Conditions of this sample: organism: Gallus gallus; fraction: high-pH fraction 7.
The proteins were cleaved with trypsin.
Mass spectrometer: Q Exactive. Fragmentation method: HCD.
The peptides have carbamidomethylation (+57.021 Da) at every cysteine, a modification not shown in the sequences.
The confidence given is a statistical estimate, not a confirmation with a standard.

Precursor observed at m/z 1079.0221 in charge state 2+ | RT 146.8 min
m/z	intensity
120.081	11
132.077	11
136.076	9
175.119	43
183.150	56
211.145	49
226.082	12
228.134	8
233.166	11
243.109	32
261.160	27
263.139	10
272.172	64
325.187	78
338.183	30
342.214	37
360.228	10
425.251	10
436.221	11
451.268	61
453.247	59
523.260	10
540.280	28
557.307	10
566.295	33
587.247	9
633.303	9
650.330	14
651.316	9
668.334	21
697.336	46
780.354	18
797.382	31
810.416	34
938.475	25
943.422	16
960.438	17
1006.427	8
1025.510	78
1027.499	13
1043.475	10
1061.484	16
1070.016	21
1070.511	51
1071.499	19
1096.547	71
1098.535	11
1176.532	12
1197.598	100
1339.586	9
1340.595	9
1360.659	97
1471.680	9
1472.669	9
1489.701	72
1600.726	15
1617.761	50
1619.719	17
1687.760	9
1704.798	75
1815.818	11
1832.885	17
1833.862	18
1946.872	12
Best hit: PLNQSQEYTASQIMDLYR
Est. probability: 99%
Chemical formula: C93H145N25O32S
Calculated mass: 2156.0208 Da
Precursor error: +4.1 ppm
Share of listed intensity explained: 79%
Bond coverage: 16 of 17
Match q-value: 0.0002
Source protein: Phenylalanine--tRNA ligase beta subunit (FARSB, Q5ZJ61)
Precursor neutral mass: 2156.030 Da
Assigned peaks: y1 at 175.12 | y2 at 338.18 | y3 at 451.27 | y4 at 566.30 | y5 at 697.34 | y6 at 810.42 | y7 at 938.48 | y8 at 1025.51 | y9 at 1096.55 | y10 at 1197.60 | y11 at 1360.66 | y12 at 1489.70 | y13 at 1617.76 | y14 at 1704.80 | b2 at 211.15 | b3 at 325.19 | b4 at 453.25 | b5 at 540.28 | b6 at 668.33 | b7 at 797.38 | b8 at 960.44 | b9 at 1061.48 | y12-H2O at 1471.68 | y12-NH3 at 1472.67 | y13-NH3 at 1600.73 | y14-NH3 at 1687.76 | y15-NH3 at 1815.82 | b4-NH3 at 436.22 | b6-H2O at 650.33 | b6-NH3 at 651.32 | b7-NH3 at 780.35 | b8-NH3 at 943.42 | b9-H2O at 1043.48 | a2 at 183.15 | a4 at 425.25 | prec-H2O 2+ at 1070.02 | prec-NH3 2+ at 1070.51 | internal LN at 228.13 | internal NQ at 243.11 | Y immonium at 136.08